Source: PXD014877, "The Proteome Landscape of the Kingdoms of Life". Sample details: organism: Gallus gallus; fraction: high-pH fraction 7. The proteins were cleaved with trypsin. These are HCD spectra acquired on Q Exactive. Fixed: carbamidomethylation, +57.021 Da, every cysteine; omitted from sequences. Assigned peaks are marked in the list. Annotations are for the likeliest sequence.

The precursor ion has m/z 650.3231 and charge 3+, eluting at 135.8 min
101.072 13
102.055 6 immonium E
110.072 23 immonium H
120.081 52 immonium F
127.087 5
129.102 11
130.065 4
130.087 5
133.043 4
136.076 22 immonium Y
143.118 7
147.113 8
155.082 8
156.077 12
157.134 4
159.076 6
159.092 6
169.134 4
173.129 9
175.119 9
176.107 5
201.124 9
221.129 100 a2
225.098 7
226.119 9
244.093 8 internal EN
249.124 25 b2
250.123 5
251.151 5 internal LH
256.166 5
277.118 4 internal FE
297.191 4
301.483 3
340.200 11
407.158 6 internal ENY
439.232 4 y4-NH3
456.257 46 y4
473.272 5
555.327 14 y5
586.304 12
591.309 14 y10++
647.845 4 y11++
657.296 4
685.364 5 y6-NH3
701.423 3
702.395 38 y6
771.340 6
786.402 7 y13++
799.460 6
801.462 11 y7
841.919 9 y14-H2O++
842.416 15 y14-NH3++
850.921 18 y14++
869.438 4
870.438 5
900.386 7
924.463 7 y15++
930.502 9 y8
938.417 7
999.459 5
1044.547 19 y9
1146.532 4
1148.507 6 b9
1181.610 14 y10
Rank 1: TFENYLHNEVFVPRPS - almost certain
PTMs: none
Formula: C90H129N23O26
Calculated monoisotopic mass: 1947.9479 Da
Matched intensity: 67%
Backbone bonds with an ion: 11 of 15
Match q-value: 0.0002
Measured neutral mass: 1947.947 Da
Cleavage: one end was not made by the enzyme
Residues whose order the peaks leave open: N4-Y5, P13-S16